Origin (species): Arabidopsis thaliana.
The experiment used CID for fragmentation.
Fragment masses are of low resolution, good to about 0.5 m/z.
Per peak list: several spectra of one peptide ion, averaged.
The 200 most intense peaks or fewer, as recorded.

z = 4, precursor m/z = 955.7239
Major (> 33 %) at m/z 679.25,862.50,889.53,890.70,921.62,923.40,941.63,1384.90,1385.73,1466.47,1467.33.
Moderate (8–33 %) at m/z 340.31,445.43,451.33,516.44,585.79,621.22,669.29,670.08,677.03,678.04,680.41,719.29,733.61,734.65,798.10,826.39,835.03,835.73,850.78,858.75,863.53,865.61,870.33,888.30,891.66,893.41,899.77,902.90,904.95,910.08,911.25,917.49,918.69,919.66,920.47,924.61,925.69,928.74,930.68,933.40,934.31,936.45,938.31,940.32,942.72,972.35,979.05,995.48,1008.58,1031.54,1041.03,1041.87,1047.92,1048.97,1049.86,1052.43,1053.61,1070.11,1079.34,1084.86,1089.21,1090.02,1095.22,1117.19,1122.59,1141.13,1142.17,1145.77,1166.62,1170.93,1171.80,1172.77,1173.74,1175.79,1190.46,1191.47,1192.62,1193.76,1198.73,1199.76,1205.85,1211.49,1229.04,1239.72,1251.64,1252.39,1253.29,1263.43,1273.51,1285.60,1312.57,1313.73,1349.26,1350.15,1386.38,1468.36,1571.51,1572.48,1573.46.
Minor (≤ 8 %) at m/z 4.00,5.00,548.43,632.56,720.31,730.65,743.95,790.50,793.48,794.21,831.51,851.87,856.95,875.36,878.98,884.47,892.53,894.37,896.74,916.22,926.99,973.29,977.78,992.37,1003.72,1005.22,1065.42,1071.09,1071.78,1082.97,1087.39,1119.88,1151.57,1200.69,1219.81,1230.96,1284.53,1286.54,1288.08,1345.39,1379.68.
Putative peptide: (+304.21)-ESHEMLSYAIEEGINC(+57.02)IDTAEAYPIPMK(+304.21)
Confidence: very high
PTMs: an iTRAQ 8-plex tag on the N-terminus, carbamidomethylation on C16 and an iTRAQ 8-plex tag on K28; Molecular formula: C153[13C]14H263N39[15N]2O54S3; Intensity explained: 29%; Cleavages seen: 11 of 27; Stretches of unproven order: E1-L6, S7-A9, I10-E12, G13-I17, T19-A20, P24-I25, P26-M27
Peak assignments:
- y3²⁺, 340.31
- y1, 451.33
- b9²⁺, 677.03
- y3, 679.25
- y3 M+1, 680.41
- b12²⁺, 862.50
- y5, 889.53
- y5 M+1, 890.70
- b15-H2O²⁺, 995.48
- b6, 1031.54
- y16²⁺, 1048.97
- y6, 1052.43
- b17²⁺, 1141.13
- b18²⁺, 1198.73
- y8, 1252.39
- y8 M+1, 1253.29
- b8-H2O, 1263.43
- b20²⁺, 1284.53
- b21²⁺, 1349.26
- b22²⁺, 1384.90
- b23²⁺, 1466.47
- b25²⁺, 1571.51